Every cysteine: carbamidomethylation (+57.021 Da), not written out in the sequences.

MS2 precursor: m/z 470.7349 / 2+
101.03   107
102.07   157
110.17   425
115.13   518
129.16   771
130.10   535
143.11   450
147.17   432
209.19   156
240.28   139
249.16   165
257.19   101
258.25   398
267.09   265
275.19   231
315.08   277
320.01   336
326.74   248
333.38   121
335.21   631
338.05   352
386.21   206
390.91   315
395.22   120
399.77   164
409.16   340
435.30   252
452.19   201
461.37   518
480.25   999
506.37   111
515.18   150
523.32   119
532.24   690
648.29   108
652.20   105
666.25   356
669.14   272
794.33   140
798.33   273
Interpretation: AAEHAWQK
Posterior probability: 0.99
Formula: C42H61N13O12 | Error: -1.1 ppm | Backbone bonds with an ion: 7 of 7 | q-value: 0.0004
Annotation:
* 110.17 = H immonium
* 115.13 = a2
* 129.16 = y1-H2O
* 143.11 = b2
* 147.17 = y1
* 257.19 = y2-H2O
* 275.19 = y2
* 335.21 = y5++
* 399.77 = y6++
* 409.16 = b4
* 435.30 = y7++
* 452.19 = a5
* 461.37 = y3
* 480.25 = b5
* 532.24 = y4
* 648.29 = b6-H2O
* 666.25 = b6
* 794.33 = b7
* 798.33 = y6

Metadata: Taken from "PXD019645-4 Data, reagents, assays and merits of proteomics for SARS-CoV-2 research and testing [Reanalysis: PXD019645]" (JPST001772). Proteins were cut into peptides with trypsin. Mass spectrometer: Orbitrap Fusion Lumos. Fragment m/z values are accurate only to about 0.5.